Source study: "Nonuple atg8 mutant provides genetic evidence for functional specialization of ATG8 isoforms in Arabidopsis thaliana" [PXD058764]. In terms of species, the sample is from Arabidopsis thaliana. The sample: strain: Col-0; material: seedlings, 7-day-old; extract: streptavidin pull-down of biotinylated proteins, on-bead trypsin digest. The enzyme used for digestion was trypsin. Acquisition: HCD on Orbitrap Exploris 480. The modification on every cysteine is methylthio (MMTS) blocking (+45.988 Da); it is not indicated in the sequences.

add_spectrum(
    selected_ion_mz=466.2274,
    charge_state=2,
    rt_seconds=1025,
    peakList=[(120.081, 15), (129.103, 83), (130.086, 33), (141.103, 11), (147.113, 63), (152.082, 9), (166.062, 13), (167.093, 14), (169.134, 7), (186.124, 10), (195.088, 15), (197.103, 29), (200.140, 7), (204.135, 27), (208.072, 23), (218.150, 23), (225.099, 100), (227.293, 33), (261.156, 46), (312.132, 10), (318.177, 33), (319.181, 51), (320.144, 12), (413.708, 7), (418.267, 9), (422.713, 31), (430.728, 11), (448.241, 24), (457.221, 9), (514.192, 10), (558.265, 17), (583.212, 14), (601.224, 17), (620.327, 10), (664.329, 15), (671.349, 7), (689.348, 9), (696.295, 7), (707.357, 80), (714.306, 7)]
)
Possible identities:
1) SHSSDSLAK | secure, 99%
Mods: none
Calculated mass: 930.4407 Da
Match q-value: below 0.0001
Fragment ions: 147.113 y1 | 218.150 y2 | 418.267 y4 | 620.327 y6 | 707.357 y7 | 422.713 y8^2+ | 225.099 b2 | 312.132 b3 | 514.192 b5 | 601.224 b6 | 714.306 b7 | 129.103 y1-H2O | 130.086 y1-NH3 | 200.140 y2-H2O | 689.348 y7-H2O | 413.708 y8-H2O^2+ | 583.212 b6-H2O | 696.295 b7-H2O | 197.103 a2 | 457.221 parent-H2O^2+